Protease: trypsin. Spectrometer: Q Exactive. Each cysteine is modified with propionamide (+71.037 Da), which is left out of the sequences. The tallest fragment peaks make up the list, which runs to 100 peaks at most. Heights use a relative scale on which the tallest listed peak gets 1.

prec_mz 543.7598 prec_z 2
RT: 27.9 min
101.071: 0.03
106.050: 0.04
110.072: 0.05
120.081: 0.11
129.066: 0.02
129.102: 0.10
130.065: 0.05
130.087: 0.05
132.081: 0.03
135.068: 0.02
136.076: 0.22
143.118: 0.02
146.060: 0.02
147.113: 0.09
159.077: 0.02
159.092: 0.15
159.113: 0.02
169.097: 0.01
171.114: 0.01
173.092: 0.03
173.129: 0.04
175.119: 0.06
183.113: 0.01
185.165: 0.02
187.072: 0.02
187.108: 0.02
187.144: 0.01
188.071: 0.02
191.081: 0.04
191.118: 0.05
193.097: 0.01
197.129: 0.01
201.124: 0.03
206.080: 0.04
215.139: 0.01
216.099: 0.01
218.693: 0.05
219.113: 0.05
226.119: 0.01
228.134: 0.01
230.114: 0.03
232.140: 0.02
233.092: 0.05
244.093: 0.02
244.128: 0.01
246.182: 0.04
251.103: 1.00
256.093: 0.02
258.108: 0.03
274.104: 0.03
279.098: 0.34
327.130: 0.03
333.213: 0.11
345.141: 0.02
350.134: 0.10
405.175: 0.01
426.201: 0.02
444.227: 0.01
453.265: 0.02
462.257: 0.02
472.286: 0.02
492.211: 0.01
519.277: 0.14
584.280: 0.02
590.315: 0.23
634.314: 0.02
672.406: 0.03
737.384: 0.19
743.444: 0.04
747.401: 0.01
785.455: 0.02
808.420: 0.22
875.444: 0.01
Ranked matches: {"DYAFAGESVK": "almost certain, 99%"}
Modifications: none; Calculated monoisotopic mass: 1085.5029 Da; Precursor mass error: +1.9 ppm; Bond coverage: 8 of 9; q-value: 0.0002; Order not shown by the fragments: D1-Y2
Annotated peaks: 101.071 int AG-CO, 120.081 imm F, 129.066 int AG, 129.102 y1-H2O, 130.087 y1-NH3, 136.076 imm Y, 147.113 y1, 159.077 int GE-CO, 159.113 int SV-CO, 169.097 int SV-H2O, 187.072 int GE, 187.108 int SV, 191.118 int AF-CO, 219.113 int AF, 246.182 y2, 251.103 a2, 256.093 int GES-H2O, 258.108 int AGE, 274.104 int GES, 279.098 b2, 333.213 y3, 345.141 int AGES, 350.134 b3, 405.175 int FAGE, 462.257 y4, 519.277 y5, 590.315 y6, 737.384 y7, 808.420 y8